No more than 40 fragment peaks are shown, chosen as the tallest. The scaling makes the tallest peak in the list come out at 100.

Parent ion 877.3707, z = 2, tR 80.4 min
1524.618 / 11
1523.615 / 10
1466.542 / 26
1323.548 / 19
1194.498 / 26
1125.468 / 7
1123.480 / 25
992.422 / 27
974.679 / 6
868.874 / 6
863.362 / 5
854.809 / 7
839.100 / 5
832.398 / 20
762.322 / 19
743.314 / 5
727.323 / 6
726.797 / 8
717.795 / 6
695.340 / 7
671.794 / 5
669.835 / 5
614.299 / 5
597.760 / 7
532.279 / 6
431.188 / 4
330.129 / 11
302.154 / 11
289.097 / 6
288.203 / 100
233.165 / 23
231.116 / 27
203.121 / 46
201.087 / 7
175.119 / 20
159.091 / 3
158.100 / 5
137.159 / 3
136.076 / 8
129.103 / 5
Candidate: MVAEEAMC[+57.0215]HYEDIR (prob. 0.99)
Modified residues: carbamidomethylation on C8 | Calculated mass: 1752.7270 Da | Share of listed intensity explained: 82% | Cleavages seen: 11 of 13 | Source protein: Alpha-mannosidase 2C1 (MAN2C1, Q9NTJ4) | Protein positions: 587-600 | Neutral mass: 1752.727 Da | Residues whose order the peaks leave open: M1-V2, E11-D12
Peak assignments: 175.119: y1, 288.203: y2, 532.279: y4, 695.340: y5, 832.398: y6, 992.422: y7, 1123.480: y8, 1194.498: y9, 597.760: y9++, 1323.548: y10, 726.797: y11++, 1523.615: y12, 231.116: b2, 302.154: b3, 431.188: b4, 762.322: b7, 1466.542: b12, 717.795: y11-H2O++, 203.121: a2, 868.874: prec-NH3++, 201.087: int AE, 330.129: int AEE, 136.076: immonium Y, 1524.618: y12 isotope

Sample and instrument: Sample from Homo sapiens. Recorded for this sample: material: peripheral blood mononuclear cell nuclear extract; treatment: none (nuclear proteome); extract: nuclear extract, FASP digest; method: label-free, SAX fractionation; fraction: SAX pH 4. MS2 fragmentation method: HCD.